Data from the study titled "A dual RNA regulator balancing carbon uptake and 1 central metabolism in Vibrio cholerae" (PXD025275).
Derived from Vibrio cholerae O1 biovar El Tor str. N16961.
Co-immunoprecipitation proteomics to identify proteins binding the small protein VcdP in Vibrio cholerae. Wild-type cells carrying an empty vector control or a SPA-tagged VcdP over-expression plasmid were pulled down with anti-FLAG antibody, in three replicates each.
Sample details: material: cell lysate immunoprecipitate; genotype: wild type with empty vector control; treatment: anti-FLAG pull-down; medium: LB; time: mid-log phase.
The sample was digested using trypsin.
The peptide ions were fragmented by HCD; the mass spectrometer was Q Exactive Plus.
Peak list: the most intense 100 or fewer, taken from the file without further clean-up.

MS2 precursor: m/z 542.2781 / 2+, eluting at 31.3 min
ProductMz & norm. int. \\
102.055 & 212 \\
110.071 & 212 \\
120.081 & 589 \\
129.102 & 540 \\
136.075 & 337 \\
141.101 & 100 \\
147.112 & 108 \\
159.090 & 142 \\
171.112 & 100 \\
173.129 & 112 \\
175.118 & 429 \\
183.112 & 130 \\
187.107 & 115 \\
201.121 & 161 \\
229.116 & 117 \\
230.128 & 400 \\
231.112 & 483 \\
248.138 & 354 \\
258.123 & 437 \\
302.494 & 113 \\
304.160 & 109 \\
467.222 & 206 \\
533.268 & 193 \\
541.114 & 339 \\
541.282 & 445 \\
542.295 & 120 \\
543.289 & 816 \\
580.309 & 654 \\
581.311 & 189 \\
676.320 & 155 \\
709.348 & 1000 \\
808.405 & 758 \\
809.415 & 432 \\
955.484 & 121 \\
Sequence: QFVELYER, probability 99%
Modified residues: none | Chemical formula: C50H74N12O15 | Mass error: +1.8 ppm | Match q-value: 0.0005 | Protein: Lipopolysaccharide synthesis protein WavE (VC_0229, Q9KVB7) | Location: 118-125 | Species: Vibrio cholerae | Neutral mass: 1082.542 Da | Stretches of unproven order: F2-V3
Peak identities: y1 = 175.118; y2 = 304.160; y3 = 467.222; y4 = 580.309; y5 = 709.348; y7 = 955.484; b2-H2O = 258.123; a2 = 248.138; parent-H2O++ = 533.268; int(VE-CO) = 201.121; int(VE) = 229.116; E immonium = 102.055; F immonium = 120.081; Y immonium = 136.075; y4 iso1 = 581.311